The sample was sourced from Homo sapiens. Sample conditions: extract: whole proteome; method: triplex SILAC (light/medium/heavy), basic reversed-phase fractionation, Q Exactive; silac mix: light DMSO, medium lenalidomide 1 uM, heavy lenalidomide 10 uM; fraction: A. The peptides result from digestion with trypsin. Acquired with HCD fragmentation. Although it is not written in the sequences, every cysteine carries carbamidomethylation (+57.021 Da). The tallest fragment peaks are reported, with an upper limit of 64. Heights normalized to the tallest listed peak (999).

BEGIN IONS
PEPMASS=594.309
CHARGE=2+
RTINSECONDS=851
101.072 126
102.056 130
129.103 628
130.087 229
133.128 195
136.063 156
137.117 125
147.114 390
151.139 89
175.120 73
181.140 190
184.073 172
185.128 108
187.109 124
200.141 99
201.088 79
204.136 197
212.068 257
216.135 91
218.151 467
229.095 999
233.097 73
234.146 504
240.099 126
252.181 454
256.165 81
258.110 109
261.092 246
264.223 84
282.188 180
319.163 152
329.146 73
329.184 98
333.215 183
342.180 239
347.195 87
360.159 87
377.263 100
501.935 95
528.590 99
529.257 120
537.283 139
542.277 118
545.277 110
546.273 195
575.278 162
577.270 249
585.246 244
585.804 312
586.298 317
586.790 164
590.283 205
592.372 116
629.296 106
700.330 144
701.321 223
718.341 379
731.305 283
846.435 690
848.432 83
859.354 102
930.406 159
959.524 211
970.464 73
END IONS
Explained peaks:
ion	m/z
b2	229.095
y7	846.435
y1-H2O	129.103
y2	218.151
y1	147.114
y6	718.341
b2-NH3	212.068
b3	342.180
y1-NH3	130.087
y6-NH3	701.321
y8	959.524
y5	590.283
y6-H2O	700.330
y9²⁺	537.283
imm E	102.056
imm Q	101.072
y2-H2O	200.141
y3-H2O	329.184
y3	347.195
b8	970.464
Putative peptide: NNIKQNEEAK, probability 99%
Elemental formula: C48H82N16O19
Theoretical neutral mass: 1186.5942 Da
Matched intensity: 45%
Backbone bonds with an ion: 8 of 9
Organism: Homo sapiens
Neutral mass: 1186.603 Da
Residues whose order the peaks leave open: N6-E7